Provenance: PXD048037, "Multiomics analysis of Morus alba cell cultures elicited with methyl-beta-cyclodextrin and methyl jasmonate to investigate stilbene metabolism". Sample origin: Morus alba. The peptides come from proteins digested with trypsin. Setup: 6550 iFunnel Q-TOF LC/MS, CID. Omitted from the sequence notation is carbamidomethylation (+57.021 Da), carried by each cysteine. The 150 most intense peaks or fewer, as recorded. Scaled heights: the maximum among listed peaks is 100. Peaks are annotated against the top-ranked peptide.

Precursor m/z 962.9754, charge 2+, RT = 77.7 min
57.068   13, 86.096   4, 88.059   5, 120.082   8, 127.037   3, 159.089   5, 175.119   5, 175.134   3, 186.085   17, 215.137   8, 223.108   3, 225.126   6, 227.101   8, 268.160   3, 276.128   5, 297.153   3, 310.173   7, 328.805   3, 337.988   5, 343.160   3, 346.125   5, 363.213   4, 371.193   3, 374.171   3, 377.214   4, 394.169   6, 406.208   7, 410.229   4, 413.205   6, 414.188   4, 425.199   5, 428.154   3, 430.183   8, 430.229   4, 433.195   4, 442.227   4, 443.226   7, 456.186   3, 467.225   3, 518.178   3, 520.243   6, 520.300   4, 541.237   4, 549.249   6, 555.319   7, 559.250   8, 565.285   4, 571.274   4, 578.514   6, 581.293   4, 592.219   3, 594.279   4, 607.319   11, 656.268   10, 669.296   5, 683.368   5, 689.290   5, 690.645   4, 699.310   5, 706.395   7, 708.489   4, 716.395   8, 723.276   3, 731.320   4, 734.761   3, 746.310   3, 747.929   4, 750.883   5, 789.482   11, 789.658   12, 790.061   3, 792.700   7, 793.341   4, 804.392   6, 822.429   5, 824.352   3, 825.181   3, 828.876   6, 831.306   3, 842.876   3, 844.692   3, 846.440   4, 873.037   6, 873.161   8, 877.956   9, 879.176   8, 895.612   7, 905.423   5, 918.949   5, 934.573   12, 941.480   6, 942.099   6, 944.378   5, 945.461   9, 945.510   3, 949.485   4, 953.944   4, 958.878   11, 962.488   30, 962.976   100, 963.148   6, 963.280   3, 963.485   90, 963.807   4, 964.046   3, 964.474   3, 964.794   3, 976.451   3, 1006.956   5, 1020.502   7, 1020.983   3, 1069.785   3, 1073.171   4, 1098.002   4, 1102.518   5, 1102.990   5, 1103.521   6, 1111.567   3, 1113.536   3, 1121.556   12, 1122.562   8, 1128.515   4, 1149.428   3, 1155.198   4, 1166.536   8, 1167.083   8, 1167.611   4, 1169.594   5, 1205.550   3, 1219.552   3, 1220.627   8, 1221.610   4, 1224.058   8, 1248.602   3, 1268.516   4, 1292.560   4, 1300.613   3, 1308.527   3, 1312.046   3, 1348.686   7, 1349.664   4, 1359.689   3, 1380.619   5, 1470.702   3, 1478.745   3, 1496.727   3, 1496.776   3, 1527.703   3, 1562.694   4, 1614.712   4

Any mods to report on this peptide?
No reportable modification.

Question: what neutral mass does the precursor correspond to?
Taking the proton mass 1.00728 off the m/z and then multiplying by 2 gives 1923.936 Da.

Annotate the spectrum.
175.119 y1 | 520.300 y4 | 607.319 y5 | 706.395 y6 | 949.485 y8 | 1020.502 y9 | 1121.556 y10 | 1220.627 y11 | 1348.686 y12 | 343.160 b4 | 804.392 b8 | 905.423 b9 | 1219.552 b12 | 1478.745 y13-NH3 | 559.250 b6-H2O | 1300.613 b13-H2O | 962.976 p²⁺ | 86.096 imm L/I | 120.082 imm F | 963.485 p²⁺ M+1 | 1122.562 y10 M+1

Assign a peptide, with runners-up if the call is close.
IGDGSFQVTAQDVSTMLR [0.99]

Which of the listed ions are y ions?
y1, y4, y5, y6, y8, y9, y10, y11 and y12.

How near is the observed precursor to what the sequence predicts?
The mass error is +0.1 ppm, as the calculated m/z is 962.9753.

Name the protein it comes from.
pyruvate decarboxylase (L484_012030, W9QRW2, Morus notabilis), residues 481 to 498.